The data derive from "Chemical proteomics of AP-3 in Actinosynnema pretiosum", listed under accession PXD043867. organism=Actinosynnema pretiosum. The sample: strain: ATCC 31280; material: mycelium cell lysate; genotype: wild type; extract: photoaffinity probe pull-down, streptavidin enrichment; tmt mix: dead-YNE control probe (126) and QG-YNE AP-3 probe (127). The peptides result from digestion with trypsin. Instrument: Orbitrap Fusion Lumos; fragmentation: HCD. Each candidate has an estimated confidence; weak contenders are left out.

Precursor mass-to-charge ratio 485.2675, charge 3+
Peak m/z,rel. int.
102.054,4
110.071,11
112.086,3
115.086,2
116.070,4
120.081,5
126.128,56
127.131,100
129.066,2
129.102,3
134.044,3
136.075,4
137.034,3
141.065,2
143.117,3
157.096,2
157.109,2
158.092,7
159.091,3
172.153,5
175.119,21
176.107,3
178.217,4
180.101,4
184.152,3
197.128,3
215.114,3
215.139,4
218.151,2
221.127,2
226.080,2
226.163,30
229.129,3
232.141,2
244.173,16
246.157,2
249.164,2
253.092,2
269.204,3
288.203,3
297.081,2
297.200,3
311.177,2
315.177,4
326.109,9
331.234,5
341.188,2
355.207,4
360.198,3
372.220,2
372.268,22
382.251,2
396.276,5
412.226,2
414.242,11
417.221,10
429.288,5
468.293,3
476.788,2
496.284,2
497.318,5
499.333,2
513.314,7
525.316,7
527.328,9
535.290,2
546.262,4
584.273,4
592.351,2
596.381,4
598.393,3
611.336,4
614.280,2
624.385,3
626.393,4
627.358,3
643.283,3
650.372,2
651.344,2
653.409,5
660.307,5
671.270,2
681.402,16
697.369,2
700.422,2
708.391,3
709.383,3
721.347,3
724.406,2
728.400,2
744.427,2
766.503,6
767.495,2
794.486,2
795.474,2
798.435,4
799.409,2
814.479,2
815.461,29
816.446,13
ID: TGRPLVGINEGGGAR
Est. probability: 99%
Elemental formula: C60H104N22O20 | Theoretical neutral mass: 1452.7797 Da | Error: +0.7 ppm | Bond coverage: 11 of 14 | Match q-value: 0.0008 | Source protein: Acyl-CoA carboxylase subunit beta (KCV87_24020, A0AA45R291) | Measured neutral mass: 1452.781 Da | Stretches of unproven order: T1-R3
Peak identities: 175.119 y1 +R | 246.157 y2 +A | 360.198 y4 +GG | 417.221 y5 +G | 546.262 y6 +E | 660.307 y7 +N | 315.177 b3 +TGR | 158.092 b3^2 | 412.226 b4 +P | 525.316 b5 +L | 624.385 b6 +V | 681.402 b7 +G | 794.486 b8 +I | 157.109 y1-H2O | 229.129 y2-NH3 | 643.283 y7-NH3 | 141.065 b2-H2O | 497.318 a5 | 653.409 a7 | 102.054 E immonium | 112.086 R-NH3 immonium